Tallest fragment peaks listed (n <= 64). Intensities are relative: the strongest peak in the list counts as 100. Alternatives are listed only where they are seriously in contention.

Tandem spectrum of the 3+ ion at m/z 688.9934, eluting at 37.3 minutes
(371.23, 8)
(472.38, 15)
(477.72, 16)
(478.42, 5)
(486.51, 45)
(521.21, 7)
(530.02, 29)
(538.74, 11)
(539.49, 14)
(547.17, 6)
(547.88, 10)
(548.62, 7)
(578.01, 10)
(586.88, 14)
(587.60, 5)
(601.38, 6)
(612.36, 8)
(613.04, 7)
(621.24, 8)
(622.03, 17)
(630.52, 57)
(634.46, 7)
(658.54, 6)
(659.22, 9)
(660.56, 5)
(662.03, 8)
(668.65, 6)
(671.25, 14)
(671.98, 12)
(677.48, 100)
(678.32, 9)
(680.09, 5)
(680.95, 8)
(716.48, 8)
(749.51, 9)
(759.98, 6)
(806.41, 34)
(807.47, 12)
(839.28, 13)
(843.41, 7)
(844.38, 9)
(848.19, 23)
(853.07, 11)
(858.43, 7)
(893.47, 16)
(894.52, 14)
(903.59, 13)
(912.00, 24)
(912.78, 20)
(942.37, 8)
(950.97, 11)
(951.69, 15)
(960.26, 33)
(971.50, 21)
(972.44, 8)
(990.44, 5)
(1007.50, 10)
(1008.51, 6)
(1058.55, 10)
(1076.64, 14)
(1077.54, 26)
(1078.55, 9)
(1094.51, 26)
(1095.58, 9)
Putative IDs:
1. KNQPNM[Oxidation]EISNSGDSWTIK: almost certain
Elemental formula: C86H137N25O32S; Matched intensity: 51%; Neutral mass: 2063.958 Da
What each peak is: [(630.52, "b11^2+"), (486.51, "b8^2+"), (806.41, "y7"), (960.26, "b17^2+"), (530.02, "b9^2+"), (1094.51, "y10"), (912.00, "y16^2+"), (848.19, "y15^2+"), (971.50, "b8"), (893.47, "y8"), (586.88, "b10^2+"), (807.47, "y7 isotope"), (950.97, "b17-H2O^2+"), (853.07, "b15^2+"), (547.88, "y10^2+"), (1007.50, "y9"), (1058.55, "b9"), (578.01, "b10-H2O^2+"), (749.51, "y6"), (1095.58, "y10 isotope"), (716.48, "b13^2+"), (371.23, "b3"), (972.44, "b8 isotope"), (634.46, "y5"), (858.43, "b7"), (759.98, "b14^2+"), (547.17, "y4"), (1008.51, "y9 isotope"), (990.44, "y9-NH3")]

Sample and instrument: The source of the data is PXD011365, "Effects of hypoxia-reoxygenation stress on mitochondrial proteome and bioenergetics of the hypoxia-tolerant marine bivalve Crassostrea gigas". Sample organism: Magallana gigas. Conditions of this sample: material: gill mitochondria. Digestion enzyme: trypsin. Fragmented by CID. Fragment masses are of low resolution, good to about 0.5 m/z.